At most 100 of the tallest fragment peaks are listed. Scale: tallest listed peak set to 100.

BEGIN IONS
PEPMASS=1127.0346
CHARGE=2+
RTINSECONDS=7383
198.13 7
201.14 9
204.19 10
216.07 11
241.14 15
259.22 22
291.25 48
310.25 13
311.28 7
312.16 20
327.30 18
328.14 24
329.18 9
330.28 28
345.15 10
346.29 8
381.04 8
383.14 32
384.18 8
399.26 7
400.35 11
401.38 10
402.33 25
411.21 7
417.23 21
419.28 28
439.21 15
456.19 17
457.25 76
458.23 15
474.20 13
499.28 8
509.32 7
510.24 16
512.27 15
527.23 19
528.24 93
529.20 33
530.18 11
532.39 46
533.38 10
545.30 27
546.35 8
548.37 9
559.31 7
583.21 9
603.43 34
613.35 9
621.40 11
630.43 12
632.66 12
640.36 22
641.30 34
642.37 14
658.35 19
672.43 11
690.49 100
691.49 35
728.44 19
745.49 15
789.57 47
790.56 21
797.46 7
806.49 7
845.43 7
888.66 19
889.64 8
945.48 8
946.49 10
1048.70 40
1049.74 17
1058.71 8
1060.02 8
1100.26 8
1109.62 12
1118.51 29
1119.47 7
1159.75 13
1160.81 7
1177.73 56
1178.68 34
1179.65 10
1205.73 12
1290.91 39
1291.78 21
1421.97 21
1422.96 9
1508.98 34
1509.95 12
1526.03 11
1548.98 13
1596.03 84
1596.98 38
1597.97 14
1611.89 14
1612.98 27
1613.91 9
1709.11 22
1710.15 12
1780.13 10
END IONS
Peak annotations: y(2) +GK (204.19), y(3) +S (291.25), y(4) +Q (419.28), y(5) +L (532.39), y(6) +A (603.43), y(7) +S (690.49), y(8) +V (789.57), y(9) +V (888.66), y(10) +C[Carbamidomethyl] (1048.70), y(11) +E (1177.73), y(12) +L (1290.91), y(13) +M (1421.97), y(14) +S (1508.98), y(15) +S (1596.03), y(16) +I (1709.11), y(17) +A (1780.13), b(2) +QS (216.07), b(3) +E (345.15), b(4) +E (474.20), b(5) +A (545.30), b(6) +I (658.35), b(7) +S (745.49), b(11) (1205.73), y(4)-NH3 (402.33), y(7)-H2O (672.43), b(2)-H2O (198.13), b(3)-H2O (327.30), b(3)-NH3 (328.14), b(4)-H2O (456.19), b(4)-NH3 (457.25), b(5)-H2O (527.23), b(5)-NH3 (528.24), b(6)-H2O (640.36), b(6)-NH3 (641.30), b(7)-NH3 (728.44), b(9)-H2O (945.48), b(9)-NH3 (946.49), a(6) (630.43), b(4)-NH3 M+1 (458.23), b(5)-NH3 M+1 (529.20), y(5) M+1 (533.38), b(5) M+1 (546.35), b(6)-NH3 M+1 (642.37), y(7) M+1 (691.49), y(8) M+1 (790.56), y(9) M+1 (889.64), y(10) M+1 (1049.74), y(11) M+1 (1178.68), y(12) M+1 (1291.78), y(13) M+1 (1422.96), y(14) M+1 (1509.95), y(15) M+1 (1596.98), y(16) M+1 (1710.15)
Ranked matches:
1) QSEEAISSMLEC[Carbamidomethyl]VVSALQSGK [high, 90%]
Formula: C92H157N25O36S2 | Bonds covered: 18 of 20 | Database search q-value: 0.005 | Species: Deinococcus radiodurans | Neutral mass: 2252.055 Da | Residues whose order the peaks leave open: Q1-S2, G20-K21

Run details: Digestion of the proteins employed trypsin. For these spectra the fragmentation method was HCD. Fragments were measured at unit resolution, so match them within 0.5 m/z.